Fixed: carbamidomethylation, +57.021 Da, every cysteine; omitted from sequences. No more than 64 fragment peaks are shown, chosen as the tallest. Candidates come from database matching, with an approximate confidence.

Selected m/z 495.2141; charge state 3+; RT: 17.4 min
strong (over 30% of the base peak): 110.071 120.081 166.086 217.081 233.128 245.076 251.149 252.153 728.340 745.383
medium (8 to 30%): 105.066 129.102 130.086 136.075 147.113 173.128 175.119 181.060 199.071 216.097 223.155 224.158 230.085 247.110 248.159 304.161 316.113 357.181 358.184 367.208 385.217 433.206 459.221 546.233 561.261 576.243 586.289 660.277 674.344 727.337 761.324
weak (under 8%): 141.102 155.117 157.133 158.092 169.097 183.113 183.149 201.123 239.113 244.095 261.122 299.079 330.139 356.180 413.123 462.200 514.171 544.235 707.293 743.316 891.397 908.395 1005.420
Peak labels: 120.081 imm. F, 110.071 imm. H, 129.102 y1-H2O, 761.324 y6, 147.113 y1, 660.277 y5, 247.110 b2, 248.159 y2, 576.243 b5, 130.086 y1-NH3, 385.217 y3, 367.208 y3-H2O, 183.113 b2-CH4SO, 330.139 internal-SQN, 743.316 y6-H2O, 514.171 internal-TN(deam)CH, 908.395 y7, 462.200 b4, 413.123 internal-N(deam)CH, 1005.420 y8-NH3
Likeliest peptide: VM(ox)SQNFTN(deam)CHTK
Conf.: confident, 98%
Precursor error: -1.8 ppm; Backbone bonds with an ion: 8 of 11; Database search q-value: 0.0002; Protein match: Ras GTPase-activating protein-binding protein 1 (G3BP1, Q13283); Location: 65-76; Observed mass: 1482.620 Da

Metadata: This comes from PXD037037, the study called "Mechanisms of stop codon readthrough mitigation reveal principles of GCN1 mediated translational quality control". The study covers Caenorhabditis elegans and Homo sapiens. Protein cleavage by trypsin. The instrument in this experiment was Q Exactive HF; ions were fragmented by HCD.